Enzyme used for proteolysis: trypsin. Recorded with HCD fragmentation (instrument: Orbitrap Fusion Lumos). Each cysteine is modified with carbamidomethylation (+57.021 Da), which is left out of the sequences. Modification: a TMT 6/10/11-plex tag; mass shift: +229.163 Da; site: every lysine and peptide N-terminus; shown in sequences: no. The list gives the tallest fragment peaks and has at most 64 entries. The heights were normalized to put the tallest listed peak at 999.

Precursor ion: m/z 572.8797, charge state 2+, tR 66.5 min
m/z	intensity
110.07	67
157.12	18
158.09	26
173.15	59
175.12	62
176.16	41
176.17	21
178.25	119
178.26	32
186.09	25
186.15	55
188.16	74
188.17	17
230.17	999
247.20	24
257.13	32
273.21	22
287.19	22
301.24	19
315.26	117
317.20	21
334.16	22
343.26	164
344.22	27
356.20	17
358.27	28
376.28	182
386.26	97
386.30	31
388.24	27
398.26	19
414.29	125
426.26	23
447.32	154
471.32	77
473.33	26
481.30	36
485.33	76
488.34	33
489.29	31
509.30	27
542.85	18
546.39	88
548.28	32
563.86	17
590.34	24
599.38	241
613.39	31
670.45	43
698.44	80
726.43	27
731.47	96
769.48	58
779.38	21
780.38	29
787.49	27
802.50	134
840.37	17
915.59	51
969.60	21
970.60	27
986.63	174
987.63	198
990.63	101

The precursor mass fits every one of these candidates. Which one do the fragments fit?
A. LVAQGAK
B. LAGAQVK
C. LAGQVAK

C, LAGQVAK.

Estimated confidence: 99%
Fragment matches: whole tag 230.17, b(4) 599.38, y(1) 376.28, b(1) 343.26, y(2) 447.32, y(6) 802.50, b(2) 414.29, a(1) 315.26, y(5) 731.47, y(3) 546.39, b(5) 698.44, b(3) 471.32, b(6) 769.48, a(5) 670.45, internal AGQ 257.13, a(2) 386.30, y(1)-H2O 358.27, internal AGQV 356.20